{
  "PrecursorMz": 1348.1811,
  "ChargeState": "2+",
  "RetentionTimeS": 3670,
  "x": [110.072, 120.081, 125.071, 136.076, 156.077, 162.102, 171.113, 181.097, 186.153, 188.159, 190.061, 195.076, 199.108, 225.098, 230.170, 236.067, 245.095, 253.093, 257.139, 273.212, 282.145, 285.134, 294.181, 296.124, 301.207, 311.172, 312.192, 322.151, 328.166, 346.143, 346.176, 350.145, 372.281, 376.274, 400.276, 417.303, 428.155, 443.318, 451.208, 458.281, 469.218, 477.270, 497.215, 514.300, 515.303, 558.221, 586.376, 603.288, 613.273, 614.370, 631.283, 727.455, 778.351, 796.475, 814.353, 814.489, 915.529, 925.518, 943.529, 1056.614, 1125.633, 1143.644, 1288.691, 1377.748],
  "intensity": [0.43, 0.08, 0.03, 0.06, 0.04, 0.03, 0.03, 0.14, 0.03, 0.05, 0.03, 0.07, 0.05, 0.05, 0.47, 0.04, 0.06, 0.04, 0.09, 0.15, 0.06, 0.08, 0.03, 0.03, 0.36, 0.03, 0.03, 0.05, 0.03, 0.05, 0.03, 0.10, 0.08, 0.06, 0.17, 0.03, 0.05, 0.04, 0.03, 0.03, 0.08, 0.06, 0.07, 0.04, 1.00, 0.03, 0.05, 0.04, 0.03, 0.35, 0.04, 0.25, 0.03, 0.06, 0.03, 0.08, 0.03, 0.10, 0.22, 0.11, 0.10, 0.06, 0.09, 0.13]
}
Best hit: (+229.16)-AVDVLSELSYAPM(+15.99)TPDHFPTLF
ID confidence: 0.95
Other possibilities: none
Theoretical neutral mass: 2694.3454 Da; Error: +0.8 ppm; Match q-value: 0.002; Protein's organism: Mus musculus; Observed mass: 2694.348 Da; Order taken from the database: Y10-A11, P12-F18, P19-F22
Explained peaks: 110.072 (imm H), 120.081 (imm F), 136.076 (imm Y), 171.113 (TP-28 internal), 181.097 (TP-18 internal), 199.108 (TP internal), 225.098 (DH-28 internal), 230.170 (intact tag), 245.095 (PM(+15.99) internal), 253.093 (DH internal), 257.139 (HF-28 internal), 273.212 (a1), 285.134 (HF internal), 294.181 (PTL-18 internal), 301.207 (b1), 312.192 (PTL internal), 328.166 (FPT-18 internal), 346.143 (PM(+15.99)T internal), 346.176 (FPT internal), 350.145 (PDH internal), 372.281 (a2), 400.276 (b2), 477.270 (y4), 497.215 (PDHF internal), 515.303 (b3), 558.221 (PM(+15.99)TPD internal), 586.376 (a4), 614.370 (b4), 727.455 (b5), 796.475 (b6-18), 814.489 (b6), 915.529 (a7), 925.518 (b7-18), 943.529 (b7), 1056.614 (b8), 1125.633 (b9-18), 1143.644 (b9), 1288.691 (b10-18), 1377.748 (b11)

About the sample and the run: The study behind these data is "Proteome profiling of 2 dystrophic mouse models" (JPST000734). Organism of origin: Mus musculus. Sample details: strain: C57BL/6 background; material: tibialis anterior muscle; health: mixed: healthy and Duchenne muscular dystrophy models; time: 16 weeks of age; multiplexed genotypes: wild type, mdx, mdx52 (3 mice each); fraction: IEF fraction 10. Cleaved with trypsin. The fragmentation method was HCD, and the measurements were made on Q Exactive.